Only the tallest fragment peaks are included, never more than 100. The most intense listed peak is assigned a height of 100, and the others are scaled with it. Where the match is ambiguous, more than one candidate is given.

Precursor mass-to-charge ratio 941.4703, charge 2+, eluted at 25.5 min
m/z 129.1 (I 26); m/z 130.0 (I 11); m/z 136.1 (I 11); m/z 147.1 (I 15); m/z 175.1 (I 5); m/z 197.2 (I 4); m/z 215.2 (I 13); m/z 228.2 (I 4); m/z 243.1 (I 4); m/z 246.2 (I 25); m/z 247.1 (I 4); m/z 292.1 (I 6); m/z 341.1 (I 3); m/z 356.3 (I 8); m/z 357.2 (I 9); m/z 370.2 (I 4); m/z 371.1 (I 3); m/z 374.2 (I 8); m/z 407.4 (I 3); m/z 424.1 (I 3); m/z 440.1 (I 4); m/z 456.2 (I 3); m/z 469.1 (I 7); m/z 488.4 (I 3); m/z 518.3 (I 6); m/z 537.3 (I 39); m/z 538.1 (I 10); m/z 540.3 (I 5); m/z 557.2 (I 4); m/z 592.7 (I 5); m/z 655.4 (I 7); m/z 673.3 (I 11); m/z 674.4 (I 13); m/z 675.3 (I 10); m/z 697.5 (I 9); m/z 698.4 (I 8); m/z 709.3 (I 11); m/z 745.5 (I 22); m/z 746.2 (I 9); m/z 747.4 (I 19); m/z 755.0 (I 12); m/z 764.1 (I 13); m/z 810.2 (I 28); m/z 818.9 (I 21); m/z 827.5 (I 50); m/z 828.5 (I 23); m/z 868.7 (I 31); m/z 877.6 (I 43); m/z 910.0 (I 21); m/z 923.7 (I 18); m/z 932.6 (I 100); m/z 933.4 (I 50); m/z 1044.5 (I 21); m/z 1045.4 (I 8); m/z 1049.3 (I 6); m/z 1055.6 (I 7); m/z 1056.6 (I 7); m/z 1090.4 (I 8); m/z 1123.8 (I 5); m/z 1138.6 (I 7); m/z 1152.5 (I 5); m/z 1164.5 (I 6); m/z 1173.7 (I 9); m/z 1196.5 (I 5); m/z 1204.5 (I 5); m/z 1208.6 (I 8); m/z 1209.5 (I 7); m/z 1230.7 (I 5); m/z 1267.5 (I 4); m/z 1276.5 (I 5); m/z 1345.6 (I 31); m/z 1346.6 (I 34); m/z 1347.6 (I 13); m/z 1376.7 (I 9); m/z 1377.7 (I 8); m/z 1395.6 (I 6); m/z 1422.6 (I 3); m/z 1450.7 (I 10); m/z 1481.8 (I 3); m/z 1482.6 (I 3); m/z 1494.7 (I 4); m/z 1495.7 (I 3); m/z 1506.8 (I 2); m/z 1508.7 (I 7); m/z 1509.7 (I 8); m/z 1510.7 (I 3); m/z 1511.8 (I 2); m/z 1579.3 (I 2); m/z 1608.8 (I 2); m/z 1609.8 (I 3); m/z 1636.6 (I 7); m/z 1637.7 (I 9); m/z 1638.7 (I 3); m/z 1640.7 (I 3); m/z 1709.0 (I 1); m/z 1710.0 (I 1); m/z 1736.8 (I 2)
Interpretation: EIKFRPGTDEGDYQVK (0.99)
PTMs: none
Theoretical neutral mass: 1880.9268 Da
Error: -0.4 ppm
Explained intensity: 55%
Bond coverage: 11 of 15
Residues the ladder does not order: E1-I2, K3-F4, P6-G7, T8-D9
Assignments:
129.1 → y1-H2O
136.1 → immonium Y
147.1 → y1
215.2 → a2
228.2 → y2-H2O
243.1 → b2
246.2 → y2
356.3 → y3-H2O
357.2 → y3-NH3
374.2 → y3
518.3 → b4
537.3 → y4
538.1 → y4 iso1
673.3 → b12^2
674.4 → b5
709.3 → y6
747.4 → y13-H2O^2
755.0 → b13^2
818.9 → b14^2
828.5 → b7
868.7 → b15^2
932.6 → parent-H2O^2
933.4 → parent-NH3^2
1044.5 → b9
1045.4 → b9 iso1
1173.7 → b10
1208.6 → y11
1209.5 → y11 iso1
1230.7 → b11
1345.6 → b12
1494.7 → y13-NH3
1495.7 → y13-NH3 iso1
1508.7 → b13
1509.7 → b13 iso1
1608.8 → a14
1636.6 → b14
1637.7 → b14 iso1

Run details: Enzymatic digestion was performed using trypsin. Peptides were fragmented with HCD and the spectra were recorded on Orbitrap Fusion. Fragment m/z values are accurate only to about 0.5.